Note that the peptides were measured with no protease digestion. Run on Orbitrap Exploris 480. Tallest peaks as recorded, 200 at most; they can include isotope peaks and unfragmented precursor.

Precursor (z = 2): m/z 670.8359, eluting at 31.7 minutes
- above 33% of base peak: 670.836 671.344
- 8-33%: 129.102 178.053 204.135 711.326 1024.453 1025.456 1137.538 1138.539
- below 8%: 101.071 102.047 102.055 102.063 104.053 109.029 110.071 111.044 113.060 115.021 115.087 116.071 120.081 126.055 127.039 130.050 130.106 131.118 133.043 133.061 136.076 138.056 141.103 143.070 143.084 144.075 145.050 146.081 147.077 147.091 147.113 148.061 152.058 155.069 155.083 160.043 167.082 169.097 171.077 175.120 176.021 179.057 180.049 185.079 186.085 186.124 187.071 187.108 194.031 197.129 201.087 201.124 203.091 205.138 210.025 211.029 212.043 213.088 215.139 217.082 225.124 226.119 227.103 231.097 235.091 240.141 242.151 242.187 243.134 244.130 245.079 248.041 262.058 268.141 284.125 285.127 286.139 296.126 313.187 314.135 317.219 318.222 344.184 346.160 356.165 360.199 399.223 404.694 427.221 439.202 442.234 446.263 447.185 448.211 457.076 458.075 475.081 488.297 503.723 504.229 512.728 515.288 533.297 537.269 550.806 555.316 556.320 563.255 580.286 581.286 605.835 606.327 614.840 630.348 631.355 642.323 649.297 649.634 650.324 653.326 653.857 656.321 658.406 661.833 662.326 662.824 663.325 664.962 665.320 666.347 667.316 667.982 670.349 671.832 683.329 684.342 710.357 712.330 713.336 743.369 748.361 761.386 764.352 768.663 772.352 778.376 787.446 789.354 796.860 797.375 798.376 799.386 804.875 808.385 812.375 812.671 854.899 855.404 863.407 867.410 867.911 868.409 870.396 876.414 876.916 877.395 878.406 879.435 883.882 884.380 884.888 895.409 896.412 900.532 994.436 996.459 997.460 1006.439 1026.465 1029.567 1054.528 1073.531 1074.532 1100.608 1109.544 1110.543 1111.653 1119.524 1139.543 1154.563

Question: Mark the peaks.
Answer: 101.071 immonium Q, 102.055 immonium E, 104.053 immonium M, 186.124 y2-H2O, 187.108 y2-NH3, 204.135 y2, 205.138 y2 isotope, 215.139 internal EI-CO, 217.082 internal SE, 225.124 internal EI-H2O, 242.187 internal IK, 243.134 internal EI, 268.141 b2, 296.126 internal PSE-H2O, 314.135 internal PSE, 317.219 y3, 318.222 y3 isotope, 356.165 b7++, 404.694 b8++, 427.221 internal PSEI, 439.202 b9-H2O++, 446.263 y4, 448.211 b9++, 503.723 b10-H2O++, 504.229 b10-H2O++ isotope, 512.728 b10++, 515.288 y5-H2O, 533.297 y5, 537.269 y11++, 555.316 internal PSEIK, 556.320 internal PSEIK isotope, 563.255 b6-NH3, 580.286 b6, 581.286 b6 isotope, 630.348 y6, 631.355 y6 isotope, 661.833 precursor-H2O++, 662.326 precursor-NH3++, 662.824 precursor-NH3++ isotope, 663.325 precursor-NH3++ 2nd isotope, 670.836 precursor++, 671.344 precursor++ isotope, 683.329 a7, 711.326 b7, 712.330 b7 isotope, 713.336 b7 2nd isotope, 761.386 y7, 808.385 b8, 867.410 a9, 868.409 a9 isotope, 877.395 b9-H2O, 895.409 b9, 896.412 b9 isotope, 996.459 a10, 997.460 a10 isotope, 1006.439 b10-H2O, 1024.453 b10, 1025.456 b10 isotope, 1026.465 b10 2nd isotope, 1073.531 y11, 1074.532 y11 isotope, 1109.544 a11, 1110.543 a11 isotope, 1119.524 b11-H2O, 1137.538 b11, 1138.539 b11 isotope, 1139.543 b11 2nd isotope

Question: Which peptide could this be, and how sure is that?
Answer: [-17.0265]-QRPSGAMPSEIKG (confident)

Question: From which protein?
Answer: Noggin (NOG, Q13253), residues 110 to 122.

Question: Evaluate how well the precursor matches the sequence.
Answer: The m/z calculates to 670.8350, so the error is +1.4 ppm.

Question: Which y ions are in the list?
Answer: y2, y3, y4, y5, y6, y7 and y11.

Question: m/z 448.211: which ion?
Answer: The peak at m/z 448.211 is b9++: the first 9 residues (QRPSGAMPS), charge 2+.